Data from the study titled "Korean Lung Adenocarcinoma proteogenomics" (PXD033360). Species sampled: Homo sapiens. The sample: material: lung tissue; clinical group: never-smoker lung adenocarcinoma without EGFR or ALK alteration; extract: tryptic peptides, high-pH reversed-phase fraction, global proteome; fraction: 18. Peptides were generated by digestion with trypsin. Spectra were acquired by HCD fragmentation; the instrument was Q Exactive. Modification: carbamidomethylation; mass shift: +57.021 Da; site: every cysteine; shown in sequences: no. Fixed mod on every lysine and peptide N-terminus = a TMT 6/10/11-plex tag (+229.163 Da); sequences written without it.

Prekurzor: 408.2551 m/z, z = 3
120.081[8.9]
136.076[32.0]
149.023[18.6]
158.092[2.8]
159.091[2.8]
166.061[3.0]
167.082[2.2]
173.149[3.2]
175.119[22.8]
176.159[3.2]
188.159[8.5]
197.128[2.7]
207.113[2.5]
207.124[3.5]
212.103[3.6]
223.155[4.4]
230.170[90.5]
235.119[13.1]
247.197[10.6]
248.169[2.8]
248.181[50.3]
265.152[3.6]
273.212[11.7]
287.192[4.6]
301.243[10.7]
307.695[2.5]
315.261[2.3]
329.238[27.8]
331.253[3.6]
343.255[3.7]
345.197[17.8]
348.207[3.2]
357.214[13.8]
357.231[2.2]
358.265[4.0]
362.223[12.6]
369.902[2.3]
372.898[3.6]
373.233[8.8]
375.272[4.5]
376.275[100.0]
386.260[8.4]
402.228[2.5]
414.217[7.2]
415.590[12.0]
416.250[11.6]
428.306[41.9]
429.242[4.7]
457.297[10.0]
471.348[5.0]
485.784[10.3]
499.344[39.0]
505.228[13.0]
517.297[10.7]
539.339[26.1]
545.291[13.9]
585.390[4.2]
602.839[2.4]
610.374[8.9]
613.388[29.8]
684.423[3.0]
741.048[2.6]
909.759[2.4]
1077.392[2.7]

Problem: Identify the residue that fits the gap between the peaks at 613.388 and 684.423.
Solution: The gap amounts to 71.035; the matching residue is alanine (A) at residue mass 71.037.

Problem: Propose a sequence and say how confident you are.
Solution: VVANAYK, high

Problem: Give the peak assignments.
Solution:
y1	376.275
whole tag	230.170
b2	428.306
b3	499.344
immonium Y	136.076
b4	613.388
b1	329.238
y2	539.339
a1	301.243
y3	610.374
a3	471.348
a4	585.390
y1-H2O	358.265
b5	684.423

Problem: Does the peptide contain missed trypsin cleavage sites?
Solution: None were missed.

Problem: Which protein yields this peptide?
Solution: Regulation of nuclear pre-mRNA domain-containing protein 2 (RPRD2, Q5VT52), residues 287 to 293.